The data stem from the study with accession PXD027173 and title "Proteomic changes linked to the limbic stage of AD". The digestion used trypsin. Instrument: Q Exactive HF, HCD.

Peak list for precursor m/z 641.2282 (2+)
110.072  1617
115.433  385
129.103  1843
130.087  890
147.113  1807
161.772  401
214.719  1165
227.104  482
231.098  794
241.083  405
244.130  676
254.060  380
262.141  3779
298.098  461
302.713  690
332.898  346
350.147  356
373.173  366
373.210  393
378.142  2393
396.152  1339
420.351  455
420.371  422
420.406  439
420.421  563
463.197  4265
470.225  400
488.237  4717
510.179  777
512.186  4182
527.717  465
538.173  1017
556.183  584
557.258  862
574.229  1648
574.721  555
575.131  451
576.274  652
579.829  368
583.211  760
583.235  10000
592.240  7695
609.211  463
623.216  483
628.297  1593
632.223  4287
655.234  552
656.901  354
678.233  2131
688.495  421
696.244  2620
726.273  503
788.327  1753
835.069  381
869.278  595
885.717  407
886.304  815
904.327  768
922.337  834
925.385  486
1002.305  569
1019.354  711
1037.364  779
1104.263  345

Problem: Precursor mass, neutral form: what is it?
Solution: It is 1280.442 Da, since (m/z − 1.00728) × 2 gives that value.

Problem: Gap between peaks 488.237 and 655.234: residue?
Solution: For a gap of 166.997, the match is serine (S) with phosphorylation, with residue mass 166.998.

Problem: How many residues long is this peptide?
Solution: 10 residues long.

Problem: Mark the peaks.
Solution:
- 147.11: y1 +K
- 262.14: y2 +D
- 488.24: y4 +PE
- 655.23: y5 +S[Phospho]
- 726.27: y6 +A
- 886.30: y7 +C[Carbamidomethyl]
- 512.19: y8 2+ +H
- 396.15: b3 +EEH
- 556.18: b4 +C[Carbamidomethyl]
- 129.10: y1-H2O
- 130.09: y1-NH3
- 244.13: y2-H2O
- 373.17: y3-H2O
- 470.23: y4-H2O
- 557.26: y5-H3PO4
- 628.30: y6-H3PO4
- 788.33: y7-H3PO4
- 869.28: y7-NH3
- 925.39: y8-H3PO4
- 463.20: y8-H3PO4 2+
- 527.72: y9-H3PO4 2+
- 241.08: b2-H2O
- 378.14: b3-H2O
- 538.17: b4-H2O
- 609.21: b5-H2O
- 696.24: b6-H3PO4
- 922.34: b8-H3PO4
- 1002.31: b8-H2O
- 1037.36: b9-H3PO4
- 231.10: a2
- 592.24: prec-H3PO4 2+
- 632.22: prec-H2O 2+
- 227.10: int. PE
- 298.10: int. HC[Carbamidomethyl]
- 110.07: immonium H

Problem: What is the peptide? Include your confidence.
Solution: EEHC[Carbamidomethyl]AS[Phospho]PEDK
P(correct): 99%
Not ruled out: none in contention